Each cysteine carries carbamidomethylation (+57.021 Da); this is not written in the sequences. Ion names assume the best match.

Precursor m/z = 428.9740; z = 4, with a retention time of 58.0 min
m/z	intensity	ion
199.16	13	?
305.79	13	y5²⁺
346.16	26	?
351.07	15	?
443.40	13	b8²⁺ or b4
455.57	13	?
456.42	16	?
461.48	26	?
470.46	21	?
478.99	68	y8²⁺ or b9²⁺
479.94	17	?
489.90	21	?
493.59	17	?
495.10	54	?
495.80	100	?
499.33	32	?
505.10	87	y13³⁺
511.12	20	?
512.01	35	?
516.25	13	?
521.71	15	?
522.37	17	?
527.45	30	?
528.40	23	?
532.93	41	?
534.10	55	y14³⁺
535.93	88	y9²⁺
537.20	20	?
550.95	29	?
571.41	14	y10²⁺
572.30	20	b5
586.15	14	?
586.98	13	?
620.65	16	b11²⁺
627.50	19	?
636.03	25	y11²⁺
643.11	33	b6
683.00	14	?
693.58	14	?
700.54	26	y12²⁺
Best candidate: LSLEEANQAM(ox)HGLRK
Chance of being right: 99%
Elemental formula: C71H121N23O24S
Mass error: -0.4 ppm
Backbone bonds with an ion: 8 of 14
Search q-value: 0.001
Protein: Pyruvate dehydrogenase E1 component (B9G79_16325, A0A1Z3NC53)
Residues: 101-115
Species: Bdellovibrio bacteriovorus
Measured neutral mass: 1711.867 Da

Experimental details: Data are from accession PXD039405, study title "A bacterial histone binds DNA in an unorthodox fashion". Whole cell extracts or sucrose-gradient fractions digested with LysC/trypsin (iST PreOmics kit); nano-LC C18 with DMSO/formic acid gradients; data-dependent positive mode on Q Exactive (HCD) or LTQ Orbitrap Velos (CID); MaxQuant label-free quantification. Recorded for this sample: organism: Bdellovibrio bacteriovorus; material: cells; extract: sucrose gradient top fraction (soluble cytosolic proteins); method: LTQ Orbitrap Velos, CID, 120 min stepped gradient. The proteins were cleaved with trypsin. How were the ions fragmented? By CID. Fragment tolerance: 0.5 m/z.